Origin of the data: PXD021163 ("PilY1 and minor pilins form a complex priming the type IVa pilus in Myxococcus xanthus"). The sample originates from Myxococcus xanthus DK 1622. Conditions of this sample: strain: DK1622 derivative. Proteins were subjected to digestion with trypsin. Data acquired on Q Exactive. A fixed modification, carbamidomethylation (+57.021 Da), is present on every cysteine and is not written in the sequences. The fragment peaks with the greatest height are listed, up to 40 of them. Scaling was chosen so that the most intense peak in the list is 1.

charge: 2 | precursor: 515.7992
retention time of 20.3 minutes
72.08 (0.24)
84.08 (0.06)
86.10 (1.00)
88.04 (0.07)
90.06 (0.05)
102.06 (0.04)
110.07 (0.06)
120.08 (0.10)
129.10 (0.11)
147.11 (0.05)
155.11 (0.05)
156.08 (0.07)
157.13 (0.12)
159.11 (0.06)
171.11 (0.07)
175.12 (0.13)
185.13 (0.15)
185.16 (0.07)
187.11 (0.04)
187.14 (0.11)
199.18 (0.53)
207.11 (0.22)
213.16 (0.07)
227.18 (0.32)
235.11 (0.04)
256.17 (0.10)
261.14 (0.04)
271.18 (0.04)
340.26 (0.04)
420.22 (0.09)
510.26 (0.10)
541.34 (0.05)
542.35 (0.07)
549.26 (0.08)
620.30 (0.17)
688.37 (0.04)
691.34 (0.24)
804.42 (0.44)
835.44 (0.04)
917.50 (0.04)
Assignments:
86.10  immonium L/I
102.06  immonium E
157.13  internal-LA-28
175.12  y1
185.13  internal-LA
199.18  a2
227.18  b2
256.17  internal-LAA
340.26  b3
420.22  y4
549.26  y5
620.30  y6
691.34  y7
804.42  y8
917.50  y9
First choice: IILAAESSAR
Confidence: 99%
Formula: C44H79N13O15; Calculated mass: 1029.5819 Da; Precursor error: +1.9 ppm; Measured neutral mass: 1029.584 Da; Stretches of unproven order: S7-A9